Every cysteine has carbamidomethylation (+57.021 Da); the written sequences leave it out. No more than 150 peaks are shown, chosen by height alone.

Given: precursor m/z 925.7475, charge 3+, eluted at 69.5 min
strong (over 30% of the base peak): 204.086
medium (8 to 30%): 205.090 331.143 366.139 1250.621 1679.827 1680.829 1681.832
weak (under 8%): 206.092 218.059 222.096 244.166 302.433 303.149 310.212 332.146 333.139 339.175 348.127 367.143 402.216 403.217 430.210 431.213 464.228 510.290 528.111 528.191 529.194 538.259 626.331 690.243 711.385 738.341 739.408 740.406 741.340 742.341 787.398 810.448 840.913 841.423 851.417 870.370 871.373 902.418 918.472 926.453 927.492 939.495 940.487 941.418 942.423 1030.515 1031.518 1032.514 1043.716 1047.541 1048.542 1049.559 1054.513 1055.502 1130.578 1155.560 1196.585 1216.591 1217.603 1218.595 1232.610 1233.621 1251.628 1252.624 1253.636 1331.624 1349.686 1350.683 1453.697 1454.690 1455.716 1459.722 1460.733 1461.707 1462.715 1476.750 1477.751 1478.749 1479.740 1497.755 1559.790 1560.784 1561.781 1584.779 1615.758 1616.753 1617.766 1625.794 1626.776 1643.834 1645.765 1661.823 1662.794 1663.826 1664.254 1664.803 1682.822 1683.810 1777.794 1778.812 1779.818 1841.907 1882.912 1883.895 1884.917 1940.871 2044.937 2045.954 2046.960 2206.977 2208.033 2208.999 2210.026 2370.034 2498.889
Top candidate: CGLVPVLAENYN(+1298.48)K
Confidence: 90%
Chemical formula: C115H187N21O55S | Precursor mass error: +0.2 ppm | Cleavages seen: 3 of 12 | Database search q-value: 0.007 | Protein: Serotransferrin (TF, P02787) | Taxon: Homo sapiens | Residues whose order the peaks leave open: C1-G2, P5-K13
Interpreted peaks:
mz,ion
1047.54,y9
218.06,b2
331.14,b3
430.21,b4
1030.52,y9-NH3
303.15,a3
402.22,a4
204.09,oxonium HexNAc
366.14,oxonium HexHexNAc
528.19,oxonium Hex2HexNAc
1476.75,Y0
1679.83,Y1
2206.98,Y4
310.21,internal LVP
510.29,internal PVLAE
205.09,oxonium HexNAc 13C
206.09,oxonium HexNAc 13C2
332.15,b3 13C
367.14,oxonium HexHexNAc 13C
403.22,a4 13C
431.21,b4 13C
529.19,oxonium Hex2HexNAc 13C
1031.52,y9-NH3 13C
1032.51,y9-NH3 13C2
1048.54,y9 13C
1477.75,Y0 13C
1478.75,Y0 13C2
1479.74,Y0 13C3
1680.83,Y1 13C
1681.83,Y1 13C2
1682.82,Y1 13C3

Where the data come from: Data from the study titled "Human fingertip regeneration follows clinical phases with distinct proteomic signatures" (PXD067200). Species: Homo sapiens. Conditions of this sample: material: wound fluid; clinical group: fingertip amputation wound; treatment: silicone finger cap. Enzyme: trypsin. What were the spectra measured on? Q Exactive HF.